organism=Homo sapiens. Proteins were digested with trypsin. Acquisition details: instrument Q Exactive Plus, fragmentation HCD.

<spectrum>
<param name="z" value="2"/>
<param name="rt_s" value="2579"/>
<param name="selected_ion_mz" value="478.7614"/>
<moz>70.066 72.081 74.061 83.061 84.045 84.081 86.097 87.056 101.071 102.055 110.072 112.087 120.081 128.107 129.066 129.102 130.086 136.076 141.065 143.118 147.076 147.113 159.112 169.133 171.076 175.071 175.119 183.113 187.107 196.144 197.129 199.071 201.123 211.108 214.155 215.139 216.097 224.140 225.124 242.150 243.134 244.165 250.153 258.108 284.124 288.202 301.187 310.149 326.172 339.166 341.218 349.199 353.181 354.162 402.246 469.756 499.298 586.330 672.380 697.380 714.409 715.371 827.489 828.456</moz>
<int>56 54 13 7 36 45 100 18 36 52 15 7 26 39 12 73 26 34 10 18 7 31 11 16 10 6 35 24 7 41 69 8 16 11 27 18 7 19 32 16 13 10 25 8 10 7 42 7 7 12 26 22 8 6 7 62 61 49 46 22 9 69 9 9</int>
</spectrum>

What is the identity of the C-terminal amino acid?
R (arginine).

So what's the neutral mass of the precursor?
It is 955.508 Da, since (m/z − 1.00728) × 2 gives that value.

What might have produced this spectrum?
QLESPNLR
Chance of being right: 99%

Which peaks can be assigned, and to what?
86.097,L/I immonium
715.371,y6
469.756,precursor-H2O^2+
499.298,y4
70.066,P immonium
102.055,E immonium
586.330,y5
84.045,E-H2O immonium
101.071,a1
175.119,y1
225.124,b2-NH3
214.155,a2
250.153,y4^2+
224.140,b2-H2O
87.056,N immonium
242.150,b2
828.456,y7
353.181,b3-H2O
288.202,y2
112.087,R-NH3 immonium
402.246,y3
354.162,b3-NH3

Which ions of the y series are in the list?
y1, y2, y3, y4, y5, y6 and y7.

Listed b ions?
b2.

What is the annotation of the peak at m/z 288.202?
The ion at m/z 288.202 is y2, corresponding to the last 2 residues (LR), charge 1+.